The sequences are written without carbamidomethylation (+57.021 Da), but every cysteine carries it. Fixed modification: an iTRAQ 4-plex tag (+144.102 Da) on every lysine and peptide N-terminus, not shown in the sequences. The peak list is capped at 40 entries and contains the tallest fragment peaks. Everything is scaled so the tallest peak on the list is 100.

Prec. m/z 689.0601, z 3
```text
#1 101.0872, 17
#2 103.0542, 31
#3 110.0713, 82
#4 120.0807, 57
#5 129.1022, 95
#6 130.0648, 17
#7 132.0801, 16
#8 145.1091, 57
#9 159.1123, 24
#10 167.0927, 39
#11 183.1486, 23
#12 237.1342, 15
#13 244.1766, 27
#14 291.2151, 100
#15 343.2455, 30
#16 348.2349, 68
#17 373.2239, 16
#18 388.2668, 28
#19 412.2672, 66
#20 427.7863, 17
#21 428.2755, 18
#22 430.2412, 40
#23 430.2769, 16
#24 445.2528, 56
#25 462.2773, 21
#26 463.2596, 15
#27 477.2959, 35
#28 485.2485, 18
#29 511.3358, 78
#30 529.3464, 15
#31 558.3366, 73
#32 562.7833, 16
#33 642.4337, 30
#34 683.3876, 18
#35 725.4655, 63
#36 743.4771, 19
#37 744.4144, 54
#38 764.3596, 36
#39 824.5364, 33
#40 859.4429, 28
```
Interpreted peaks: 291.2151 [y1] | 348.2349 [y2] | 445.2528 [y3] | 558.3366 [y4] | 744.4144 [y5] | 859.4429 [y6] | 562.7833 [y8²⁺] | 244.1766 [b1] | 343.2455 [b2] | 430.2769 [b3] | 529.3464 [b4] | 642.4337 [b5] | 743.4771 [b6] | 485.2485 [y7-H2O²⁺] | 412.2672 [b3-H2O] | 511.3358 [b4-H2O] | 725.4655 [b6-H2O] | 824.5364 [b7-H2O] | 683.3876 [precursor-NH3³⁺] | 237.1342 [int(VH)] | 110.0713 [imm(H)] | 145.1091 [whole tag]
Call: VVSVLTVVHQDWLN(-nh3)GK (0.70); alternatively anything else (0.30)

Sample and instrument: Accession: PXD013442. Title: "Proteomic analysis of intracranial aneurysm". The sample originates from Homo sapiens. The sample: material: brain vessel tissue; groups in itraq mix: control and three intracranial aneurysm subgroups (pooled). Enzyme: trypsin. Instrument: LTQ Orbitrap; fragmentation: HCD.